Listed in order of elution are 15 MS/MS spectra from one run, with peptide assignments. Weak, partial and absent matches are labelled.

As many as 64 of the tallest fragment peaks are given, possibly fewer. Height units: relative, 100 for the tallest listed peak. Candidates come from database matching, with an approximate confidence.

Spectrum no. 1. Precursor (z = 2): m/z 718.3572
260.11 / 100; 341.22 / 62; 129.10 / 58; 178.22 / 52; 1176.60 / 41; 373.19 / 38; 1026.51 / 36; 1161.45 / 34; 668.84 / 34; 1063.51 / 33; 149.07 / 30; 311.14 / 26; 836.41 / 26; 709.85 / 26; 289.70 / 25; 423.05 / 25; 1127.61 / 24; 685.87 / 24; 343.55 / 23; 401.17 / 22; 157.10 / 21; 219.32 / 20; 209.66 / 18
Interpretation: MQLVQESEEKKS
Match confidence: 90%
Theoretical neutral mass: 1434.7024 Da
Precursor error: -1.8 ppm
Protein: Protein PIGBOS1 (PIGBOS1, A0A0B4J2F0)
Location: 43-54
Species: Homo sapiens
Peak annotations: 260.11 b(2) | 341.22 internal QLV | 1176.60 y(10) | 373.19 b(3) | 1063.51 y(9) | 836.41 y(7) | 709.85 precursor-NH3 2+

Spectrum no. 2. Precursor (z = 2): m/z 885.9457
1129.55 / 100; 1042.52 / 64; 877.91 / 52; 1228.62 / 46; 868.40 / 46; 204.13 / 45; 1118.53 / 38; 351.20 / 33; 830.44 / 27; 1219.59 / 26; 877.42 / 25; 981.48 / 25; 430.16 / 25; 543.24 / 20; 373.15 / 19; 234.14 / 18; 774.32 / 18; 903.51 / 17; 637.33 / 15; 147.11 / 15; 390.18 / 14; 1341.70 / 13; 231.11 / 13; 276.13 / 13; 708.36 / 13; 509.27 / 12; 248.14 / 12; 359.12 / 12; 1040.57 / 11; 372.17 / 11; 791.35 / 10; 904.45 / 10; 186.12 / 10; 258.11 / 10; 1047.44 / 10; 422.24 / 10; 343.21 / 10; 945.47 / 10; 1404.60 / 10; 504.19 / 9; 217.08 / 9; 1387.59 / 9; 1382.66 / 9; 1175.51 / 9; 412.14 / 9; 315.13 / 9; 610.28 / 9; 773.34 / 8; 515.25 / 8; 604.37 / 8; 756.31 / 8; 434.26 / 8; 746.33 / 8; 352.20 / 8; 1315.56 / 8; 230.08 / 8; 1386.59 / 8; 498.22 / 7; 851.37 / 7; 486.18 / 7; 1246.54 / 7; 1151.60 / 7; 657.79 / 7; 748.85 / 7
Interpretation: SEDTAVQHGLEGLSISK
Match confidence: 90%
Theoretical neutral mass: 1769.8796 Da
Precursor error: -1.5 ppm
Protein: Interferon-induced protein with tetratricopeptide repeats 3 (IFIT3, O14879)
Location: 374-390
Species: Homo sapiens
Peak annotations: 234.14 y(2) | 903.51 y(9) | 147.11 y(1) | 1040.57 y(10) | 504.19 b(5) | 217.08 b(2) | 604.37 y(6) | 434.26 y(4) | 486.18 b(5)-H2O | 1151.60 y(11)-NH3
Likely also present: QFNYTHIC(+57.02)AGASAFGK [z=2] - 204.13 y(2) | 276.13 b(2) | 351.20 y(3) | 390.18 b(3) | 422.24 y(4) | 509.27 y(5) | 637.33 y(7) | 708.36 y(8) | 791.35 b(6) | 868.40 y(9) | 981.48 y(10) | 1219.59 y(12)

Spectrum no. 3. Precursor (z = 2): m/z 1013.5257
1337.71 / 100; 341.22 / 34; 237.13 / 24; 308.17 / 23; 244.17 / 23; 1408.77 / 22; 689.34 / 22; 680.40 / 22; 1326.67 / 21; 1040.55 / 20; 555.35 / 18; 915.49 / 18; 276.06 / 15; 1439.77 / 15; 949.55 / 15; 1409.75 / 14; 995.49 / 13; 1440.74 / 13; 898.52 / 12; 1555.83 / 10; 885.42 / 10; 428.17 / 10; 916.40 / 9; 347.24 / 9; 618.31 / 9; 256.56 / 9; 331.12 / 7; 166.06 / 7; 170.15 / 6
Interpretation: VHAYFAPVTPPTAVAGSGQR
Match confidence: 90%
Theoretical neutral mass: 2025.0432 Da
Precursor error: -3.1 ppm
Protein: F-box/LRR-repeat protein 2 (FBXL2, Q9UKC9)
Location: 396-415
Species: Homo sapiens
Peak annotations: 1337.71 y(14) | 237.13 b(2) | 308.17 b(3) | 1408.77 y(15) | 689.34 b(6) | 1040.55 y(11) | 1555.83 y(16) | 618.31 b(5)

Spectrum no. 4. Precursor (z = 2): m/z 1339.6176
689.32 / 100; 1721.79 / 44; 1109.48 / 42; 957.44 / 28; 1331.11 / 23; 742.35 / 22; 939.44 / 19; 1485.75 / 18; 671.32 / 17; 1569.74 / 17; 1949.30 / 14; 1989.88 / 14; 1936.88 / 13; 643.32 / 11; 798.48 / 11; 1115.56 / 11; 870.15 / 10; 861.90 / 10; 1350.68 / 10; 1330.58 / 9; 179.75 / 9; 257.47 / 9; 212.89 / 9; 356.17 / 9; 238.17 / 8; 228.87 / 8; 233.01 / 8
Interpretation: VGETFHASQPSLTVDGFTDPSNSER
Match confidence: 60%
Peak annotations: 689.32 y(6) | 1721.79 y(16) | 1109.48 y(10) | 957.44 b(9) | 1331.11 precursor-NH3 2+ | 742.35 b(7) | 939.44 b(9)-H2O | 671.32 b(6) | 1569.74 b(15) | 1989.88 y(19)-H2O | 1936.88 y(18) | 643.32 a(6) | 356.17 internal FHA

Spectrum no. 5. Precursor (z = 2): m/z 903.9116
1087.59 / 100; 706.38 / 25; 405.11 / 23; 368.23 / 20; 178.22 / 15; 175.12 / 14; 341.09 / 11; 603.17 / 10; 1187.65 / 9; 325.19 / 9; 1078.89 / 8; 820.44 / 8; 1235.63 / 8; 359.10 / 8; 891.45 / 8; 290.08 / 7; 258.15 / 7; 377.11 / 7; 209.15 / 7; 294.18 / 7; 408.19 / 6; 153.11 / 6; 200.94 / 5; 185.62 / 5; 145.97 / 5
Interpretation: ESC(+57.02)EDVPVANPVSEFK
Match confidence: 90%
Theoretical neutral mass: 1805.8142 Da
Precursor error: -3.1 ppm
Protein: Serine/threonine-protein kinase Nek4 (NEK4, P51957)
Location: 722-737
Species: Homo sapiens
Peak annotations: 1087.59 y(10) | 706.38 y(6) | 405.11 internal C(+57.02)ED | 603.17 b(5)-H2O | 820.44 y(7) | 359.10 b(3)-H2O | 891.45 y(8) | 377.11 b(3) | 294.18 y(2)

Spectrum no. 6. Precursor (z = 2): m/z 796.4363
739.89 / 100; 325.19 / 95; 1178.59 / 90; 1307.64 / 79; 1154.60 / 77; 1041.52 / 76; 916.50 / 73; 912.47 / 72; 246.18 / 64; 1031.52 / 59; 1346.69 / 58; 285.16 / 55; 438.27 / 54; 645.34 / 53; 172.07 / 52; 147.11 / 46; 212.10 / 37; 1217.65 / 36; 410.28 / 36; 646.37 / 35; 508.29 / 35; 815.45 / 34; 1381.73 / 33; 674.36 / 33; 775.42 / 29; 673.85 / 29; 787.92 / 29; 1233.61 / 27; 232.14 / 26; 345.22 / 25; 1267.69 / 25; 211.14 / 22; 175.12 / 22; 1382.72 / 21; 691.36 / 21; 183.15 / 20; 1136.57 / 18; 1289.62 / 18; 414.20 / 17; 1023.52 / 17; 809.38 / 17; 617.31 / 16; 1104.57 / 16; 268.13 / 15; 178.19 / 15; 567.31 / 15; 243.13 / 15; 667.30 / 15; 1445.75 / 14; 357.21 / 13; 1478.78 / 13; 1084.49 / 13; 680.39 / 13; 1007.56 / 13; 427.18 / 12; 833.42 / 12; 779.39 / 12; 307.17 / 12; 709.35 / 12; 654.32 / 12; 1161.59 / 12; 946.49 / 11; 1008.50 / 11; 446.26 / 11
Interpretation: LPNLLEHESLAEVK
Match confidence: 99%
Theoretical neutral mass: 1590.8617 Da
Precursor error: -2.3 ppm
Protein: Secreted frizzled-related protein 5 (SFRP5, Q5T4F7)
Location: 73-86
Species: Homo sapiens
Peak annotations: 739.89 y(13) 2+ | 325.19 b(3) | 1154.60 y(10) | 1041.52 y(9) | 912.47 y(8) | 246.18 y(2) | 1346.69 b(12) | 438.27 b(4) | 147.11 y(1) | 212.10 internal PN | 1217.65 b(11) | 410.28 a(4) | 1381.73 y(12) | 674.36 b(12) 2+ isotope | 775.42 y(7) | 673.85 b(12) 2+ | 787.92 precursor-NH3 2+ | 1267.69 y(11) | 211.14 b(2) | 691.36 y(12) 2+ | 183.15 a(2) | 1023.52 y(9)-H2O | 567.31 internal PNLLE | 243.13 internal LE | 1445.75 b(13) | 357.21 y(3)-H2O | 1478.78 y(13) | 680.39 b(6) | 307.17 b(3)-H2O | 946.49 b(8) | 446.26 y(4)
Likely also present: NGLEFDTGIHYIGR [z=2] - 172.07 b(2) | 175.12 y(1) | 232.14 y(2) | 285.16 b(3) | 345.22 y(3) | 508.29 y(4) | 645.34 y(5) | 815.45 y(7) | 916.50 y(8) | 1031.52 y(9) | 1178.59 y(10) | 1307.64 y(11)

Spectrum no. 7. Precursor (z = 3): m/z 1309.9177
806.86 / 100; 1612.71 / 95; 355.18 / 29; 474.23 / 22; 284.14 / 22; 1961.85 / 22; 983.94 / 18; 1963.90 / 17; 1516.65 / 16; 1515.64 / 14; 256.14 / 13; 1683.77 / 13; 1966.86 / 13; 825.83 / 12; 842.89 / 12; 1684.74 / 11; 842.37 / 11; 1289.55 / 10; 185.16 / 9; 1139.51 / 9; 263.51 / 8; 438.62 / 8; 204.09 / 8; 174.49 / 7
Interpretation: VIPLAQDHEDENEEGGEVPWAPPEGSEAAEEAAPSDR
Match confidence: 60%
Peak annotations: 806.86 y(16) 2+ | 1612.71 y(16) | 355.18 internal PWA | 474.23 y(4) | 284.14 internal PW | 1961.85 b(18) | 983.94 y(19) 2+ | 1516.65 y(15) isotope | 1515.64 y(15) | 256.14 internal PW-CO | 1683.77 y(17) | 1966.86 y(19) | 842.37 y(17) 2+ | 1289.55 y(13) | 185.16 a(2)

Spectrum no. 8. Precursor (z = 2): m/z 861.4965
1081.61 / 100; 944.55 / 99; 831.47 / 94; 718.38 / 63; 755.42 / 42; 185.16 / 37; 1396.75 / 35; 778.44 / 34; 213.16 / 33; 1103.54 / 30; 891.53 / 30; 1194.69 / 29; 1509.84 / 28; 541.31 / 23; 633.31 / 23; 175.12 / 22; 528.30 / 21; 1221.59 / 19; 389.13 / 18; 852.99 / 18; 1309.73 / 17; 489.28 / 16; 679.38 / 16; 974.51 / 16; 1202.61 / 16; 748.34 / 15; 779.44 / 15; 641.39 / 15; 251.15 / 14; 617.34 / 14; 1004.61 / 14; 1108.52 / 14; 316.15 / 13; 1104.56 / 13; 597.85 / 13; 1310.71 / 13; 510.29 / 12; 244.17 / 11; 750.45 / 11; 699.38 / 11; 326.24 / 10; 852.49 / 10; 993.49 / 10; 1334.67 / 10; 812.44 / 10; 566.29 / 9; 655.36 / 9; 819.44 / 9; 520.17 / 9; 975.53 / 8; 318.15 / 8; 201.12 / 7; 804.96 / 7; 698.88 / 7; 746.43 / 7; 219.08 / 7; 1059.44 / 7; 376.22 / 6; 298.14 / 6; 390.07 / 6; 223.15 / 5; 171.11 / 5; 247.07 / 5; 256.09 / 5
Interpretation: LVLSDLHLLTQSQVR
Match confidence: 99%
Theoretical neutral mass: 1720.9836 Da
Precursor error: -3.0 ppm
Protein: Neural cell adhesion molecule L1 (L1CAM, P32004)
Location: 618-632
Species: Homo sapiens
Peak annotations: 1081.61 y(9) | 944.55 y(8) | 831.47 y(7) | 718.38 y(6) | 755.42 y(13) 2+ | 185.16 a(2) | 1396.75 y(12) | 778.44 b(7) | 213.16 b(2) | 891.53 b(8) | 1194.69 y(10) | 1509.84 y(13) | 541.31 y(9) 2+ | 175.12 y(1) | 528.30 b(5) | 852.99 precursor-NH3 2+ | 1309.73 y(11) | 489.28 y(4) | 641.39 b(6) | 251.15 internal LH | 617.34 y(5) | 1004.61 b(9) | 316.15 internal LSD | 597.85 y(10) 2+ | 510.29 b(5)-H2O | 750.45 a(7) | 699.38 y(12) 2+ isotope | 326.24 b(3) | 852.49 precursor-H2O 2+ | 655.36 y(11) 2+ | 201.12 internal LS | 804.96 y(14) 2+ | 698.88 y(12) 2+ | 298.14 internal LSD-H2O | 223.15 internal LH-CO
Likely also present: DSADMVELLDGYTHR [z=2] - 389.13 b(4) | 520.17 b(5) | 633.31 y(5) | 974.51 y(8) | 1202.61 y(10)

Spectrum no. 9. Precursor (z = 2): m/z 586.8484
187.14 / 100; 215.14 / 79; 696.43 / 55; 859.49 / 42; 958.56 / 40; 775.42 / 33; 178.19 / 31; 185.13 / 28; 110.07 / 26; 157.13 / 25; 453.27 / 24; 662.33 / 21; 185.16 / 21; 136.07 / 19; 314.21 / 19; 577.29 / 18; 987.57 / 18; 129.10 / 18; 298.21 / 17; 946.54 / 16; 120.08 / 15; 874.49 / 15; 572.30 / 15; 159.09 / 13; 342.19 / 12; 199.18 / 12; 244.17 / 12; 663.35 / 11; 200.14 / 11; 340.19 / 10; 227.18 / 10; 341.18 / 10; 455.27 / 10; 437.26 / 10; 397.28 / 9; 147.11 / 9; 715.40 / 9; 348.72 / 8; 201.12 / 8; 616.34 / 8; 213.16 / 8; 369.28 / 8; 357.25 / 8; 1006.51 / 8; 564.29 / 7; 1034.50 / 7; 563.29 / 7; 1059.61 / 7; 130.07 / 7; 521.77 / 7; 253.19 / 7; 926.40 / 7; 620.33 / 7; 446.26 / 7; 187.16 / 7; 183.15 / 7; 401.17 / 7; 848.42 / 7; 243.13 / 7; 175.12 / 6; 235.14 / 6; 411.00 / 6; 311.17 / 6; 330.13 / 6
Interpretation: TLVYPLELPK
Match confidence: 99%
Theoretical neutral mass: 1171.6853 Da
Precursor error: -2.6 ppm
Protein: Semaphorin-4C (SEMA4C, Q9C0C4)
Location: 704-713
Species: Homo sapiens
Peak annotations: 187.14 a(2) | 215.14 b(2) | 696.43 y(6) | 859.49 y(7) | 958.56 y(8) | 453.27 internal PLEL | 136.07 immonium Y | 314.21 b(3) | 129.10 y(1)-H2O | 244.17 y(2) | 340.19 internal PLE | 147.11 y(1) | 348.72 y(6) 2+ | 357.25 y(3)
Likely also present: LALVISELEGK [z=2] - 185.13 b(2) | 298.21 b(3) | 397.28 b(4) | 446.26 y(4) | 662.33 y(6) | 775.42 y(7) | 874.49 y(8) | 987.57 y(9)

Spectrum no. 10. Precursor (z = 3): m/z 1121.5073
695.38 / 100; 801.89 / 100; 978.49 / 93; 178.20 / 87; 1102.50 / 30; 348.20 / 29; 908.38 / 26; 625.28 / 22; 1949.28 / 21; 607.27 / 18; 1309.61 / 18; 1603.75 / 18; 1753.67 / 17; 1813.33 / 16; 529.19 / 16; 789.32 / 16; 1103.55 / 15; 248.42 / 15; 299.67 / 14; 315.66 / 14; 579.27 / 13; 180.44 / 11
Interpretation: DPDSNPYSLLDTSEPEPPVDSEPGEPPPASAR
Match confidence: 60%
Peak annotations: 695.38 y(7) | 801.89 y(16) 2+ | 978.49 y(10) | 1102.50 b(10) | 348.20 y(7) 2+ | 625.28 internal PPVDSE | 1309.61 y(13) | 529.19 b(5) | 299.67 y(6) 2+

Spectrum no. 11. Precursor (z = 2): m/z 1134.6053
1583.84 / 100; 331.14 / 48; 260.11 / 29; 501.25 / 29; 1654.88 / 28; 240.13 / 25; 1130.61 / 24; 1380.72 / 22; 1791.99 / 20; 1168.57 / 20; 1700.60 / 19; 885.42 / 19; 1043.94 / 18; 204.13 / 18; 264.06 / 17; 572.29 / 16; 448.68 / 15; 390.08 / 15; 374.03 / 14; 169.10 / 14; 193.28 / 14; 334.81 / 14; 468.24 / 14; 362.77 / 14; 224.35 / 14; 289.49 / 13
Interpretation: VC(+57.02)AIGIAPWGIVENKEDLVGK
Match confidence: 90%
Theoretical neutral mass: 2267.1984 Da
Precursor error: -1.0 ppm
Protein: Transient receptor potential cation channel subfamily M member 1 (TRPM1, Q7Z4N2)
Location: 163-183
Species: Homo sapiens
Peak annotations: 1583.84 y(14) | 331.14 b(3) | 260.11 b(2) | 501.25 b(5) | 1654.88 y(15) | 1130.61 y(10) | 204.13 y(2) | 169.10 internal AP

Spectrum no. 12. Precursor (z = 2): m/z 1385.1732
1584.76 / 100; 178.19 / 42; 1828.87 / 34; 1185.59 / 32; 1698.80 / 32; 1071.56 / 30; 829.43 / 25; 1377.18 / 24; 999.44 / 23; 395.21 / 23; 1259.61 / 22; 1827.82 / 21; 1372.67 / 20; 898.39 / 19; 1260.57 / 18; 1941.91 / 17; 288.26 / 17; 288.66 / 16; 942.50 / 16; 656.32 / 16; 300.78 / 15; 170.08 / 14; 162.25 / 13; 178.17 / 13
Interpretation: KLSEEEILENPDLFLTSEATDYGR
Match confidence: 90%
Theoretical neutral mass: 2768.3392 Da
Precursor error: -2.7 ppm
Protein: Reticulocalbin-2 (RCN2, Q14257)
Location: 282-305
Species: Homo sapiens
Peak annotations: 1584.76 y(14) | 1185.59 b(10) | 1698.80 y(15) | 1071.56 b(9) | 829.43 b(7) | 999.44 y(9) | 395.21 y(3) | 1259.61 y(11) | 1827.82 y(16) | 1372.67 y(12) | 898.39 y(8) | 942.50 b(8)

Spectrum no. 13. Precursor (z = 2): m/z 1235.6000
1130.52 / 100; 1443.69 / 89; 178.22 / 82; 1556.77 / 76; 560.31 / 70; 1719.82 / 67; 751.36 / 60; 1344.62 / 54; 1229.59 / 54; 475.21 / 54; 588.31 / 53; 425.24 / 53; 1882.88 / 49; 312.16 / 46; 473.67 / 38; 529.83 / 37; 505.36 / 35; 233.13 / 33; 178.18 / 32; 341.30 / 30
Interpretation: YPVDLYYLVDVSASMHNNIEK
Match confidence: 90%
Theoretical neutral mass: 2469.1886 Da
Precursor error: -1.3 ppm
Protein: Integrin beta-8 (ITGB8, P26012)
Location: 145-165
Species: Homo sapiens
Peak annotations: 1130.52 y(10) | 1443.69 y(13) | 1556.77 y(14) | 560.31 a(5) | 1719.82 y(15) | 751.36 b(6) | 1344.62 y(12) | 1229.59 y(11) | 475.21 b(4) | 588.31 b(5) | 425.24 internal PVDL | 1882.88 y(16) | 312.16 internal PVD | 233.13 a(2)

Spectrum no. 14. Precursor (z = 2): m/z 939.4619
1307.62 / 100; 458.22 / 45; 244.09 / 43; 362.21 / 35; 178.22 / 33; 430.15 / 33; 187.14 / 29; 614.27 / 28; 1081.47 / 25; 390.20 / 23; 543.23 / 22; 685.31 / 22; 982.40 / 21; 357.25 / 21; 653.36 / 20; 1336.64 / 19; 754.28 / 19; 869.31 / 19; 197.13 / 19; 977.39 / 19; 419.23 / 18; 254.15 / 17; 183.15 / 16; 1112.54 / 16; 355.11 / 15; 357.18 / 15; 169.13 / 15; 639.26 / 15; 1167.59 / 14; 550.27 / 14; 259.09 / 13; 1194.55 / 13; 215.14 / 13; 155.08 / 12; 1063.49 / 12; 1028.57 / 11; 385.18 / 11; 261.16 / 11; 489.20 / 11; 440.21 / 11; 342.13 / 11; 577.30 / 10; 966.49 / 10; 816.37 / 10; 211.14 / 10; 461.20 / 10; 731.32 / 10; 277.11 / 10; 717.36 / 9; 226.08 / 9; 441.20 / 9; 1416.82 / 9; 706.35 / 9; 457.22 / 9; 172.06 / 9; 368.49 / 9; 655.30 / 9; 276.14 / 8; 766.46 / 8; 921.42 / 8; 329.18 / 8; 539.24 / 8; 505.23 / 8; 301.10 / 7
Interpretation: TLQDIPEDFLEMDLAK
Match confidence: 90%
Theoretical neutral mass: 1876.9128 Da
Precursor error: -1.9 ppm
Protein: Monocarboxylate transporter 7 (SLC16A6, O15403)
Location: 496-511
Species: Homo sapiens
Peak annotations: 1307.62 y(11) | 458.22 b(4) | 187.14 a(2) | 390.20 internal FLE | 197.13 b(2)-H2O | 215.14 b(2) | 489.20 internal PEDF | 440.21 b(4)-H2O | 577.30 y(5) | 966.49 y(8) | 731.32 internal PEDFLE | 441.20 b(4)-NH3 | 706.35 y(6) | 505.23 internal EDFL

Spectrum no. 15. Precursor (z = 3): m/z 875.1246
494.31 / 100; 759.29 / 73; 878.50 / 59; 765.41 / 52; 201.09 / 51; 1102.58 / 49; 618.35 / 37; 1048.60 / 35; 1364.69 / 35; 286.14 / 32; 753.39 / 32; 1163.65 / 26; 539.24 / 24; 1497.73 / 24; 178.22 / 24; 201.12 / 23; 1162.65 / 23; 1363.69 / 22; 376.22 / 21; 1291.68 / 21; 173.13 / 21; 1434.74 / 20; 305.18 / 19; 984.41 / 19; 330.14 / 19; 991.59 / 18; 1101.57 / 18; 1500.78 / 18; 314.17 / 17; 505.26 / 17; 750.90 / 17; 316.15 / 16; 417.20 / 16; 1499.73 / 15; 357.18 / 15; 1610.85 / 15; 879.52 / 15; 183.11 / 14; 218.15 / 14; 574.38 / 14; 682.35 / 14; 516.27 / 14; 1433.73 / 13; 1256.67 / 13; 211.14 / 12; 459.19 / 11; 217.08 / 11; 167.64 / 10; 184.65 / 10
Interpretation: VTSEVALAEILGADLQM(+15.99)LSGDPHLK
Match confidence: 90%
Theoretical neutral mass: 2622.3575 Da
Precursor error: -2.1 ppm
Protein: Retinol-binding protein 3 (RBP3, P10745)
Location: 975-999
Species: Homo sapiens
Peak annotations: 494.31 y(4) | 753.39 y(7) | 1497.73 y(14) | 201.12 b(2) | 173.13 a(2) | 1434.74 y(14)-CH4SO isotope | 316.15 internal SEV | 417.20 b(4) | 357.18 internal DLQ | 1610.85 b(16) | 183.11 b(2)-H2O | 516.27 b(5) | 1433.73 y(14)-CH4SO

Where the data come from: Origin (species): Homo sapiens. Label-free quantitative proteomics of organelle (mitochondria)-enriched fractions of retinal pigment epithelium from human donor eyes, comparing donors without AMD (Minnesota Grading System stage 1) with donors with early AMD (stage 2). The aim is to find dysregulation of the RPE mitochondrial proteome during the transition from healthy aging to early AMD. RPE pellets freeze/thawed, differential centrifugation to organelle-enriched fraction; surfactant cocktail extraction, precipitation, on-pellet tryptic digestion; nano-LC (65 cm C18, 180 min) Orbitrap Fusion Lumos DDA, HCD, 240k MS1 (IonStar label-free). Recorded for this sample: material: retinal pigment epithelium, organelle-enriched fraction; clinical group: early AMD (Minnesota Grading System stage 2). The digestion used trypsin. Tandem mass spectra were obtained on Orbitrap Fusion Lumos.